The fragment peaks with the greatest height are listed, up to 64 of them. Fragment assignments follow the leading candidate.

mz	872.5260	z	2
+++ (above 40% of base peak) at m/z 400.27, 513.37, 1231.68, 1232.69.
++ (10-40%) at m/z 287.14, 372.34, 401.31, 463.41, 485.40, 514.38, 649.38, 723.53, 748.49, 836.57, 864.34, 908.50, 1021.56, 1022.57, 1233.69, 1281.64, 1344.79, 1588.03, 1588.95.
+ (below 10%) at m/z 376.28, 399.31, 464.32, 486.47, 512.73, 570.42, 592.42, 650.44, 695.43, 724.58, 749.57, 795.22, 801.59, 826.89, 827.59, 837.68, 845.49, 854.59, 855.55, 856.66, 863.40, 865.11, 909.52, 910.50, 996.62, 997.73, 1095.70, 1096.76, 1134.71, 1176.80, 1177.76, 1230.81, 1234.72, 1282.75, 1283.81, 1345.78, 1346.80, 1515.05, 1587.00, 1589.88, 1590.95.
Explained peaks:
ion	m/z
y1	376.28
y2	463.41
y4	649.38
y5	748.49
y6	908.50
y7	1021.56
y9	1231.68
y10	1344.79
b1	287.14
b2	400.27
b3	513.37
b5	723.53
b6	836.57
b7	996.62
b8	1095.70
b10	1281.64
a2	372.34
a3	485.40
a5	695.43
parent-NH3^2	864.34
b2 13C	401.31
y2 13C	464.32
b3 13C	514.38
y4 13C	650.44
b5 13C	724.58
y5 13C	749.57
b6 13C	837.68
y6 13C	909.52
b7 13C	997.73
y7 13C	1022.57
b8 13C	1096.76
y9 13C	1232.69
b10 13C	1282.75
y10 13C	1345.78
Call: (+229.16)-GLLPILC(+57.02)VGESK(+229.16), probability 99%
Modifications: a TMT 6/10/11-plex tag on the N-terminus, carbamidomethylation on C7 and a TMT 6/10/11-plex tag on K12 | Chemical formula: C73[13C]8H140N16[15N]2O21S | Calculated mass: 1743.0370 Da | Precursor mass error: +0.2 ppm | Bonds covered: 9 of 11 | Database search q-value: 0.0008 | Observed mass: 1743.037 Da | Peptide ends: one end was not made by the enzyme

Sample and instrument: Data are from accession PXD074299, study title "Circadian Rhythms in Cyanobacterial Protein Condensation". Origin (species): Synechococcus elongatus PCC 7942 = FACHB-805. Recorded for this sample: strain: PCC 7942; time: dusk; extract: insoluble pellet fraction. Protein digestion was performed with trypsin. Tandem mass spectra were obtained on Orbitrap Fusion Lumos by means of CID fragmentation. Fragments were measured at unit resolution, so match them within 0.5 m/z.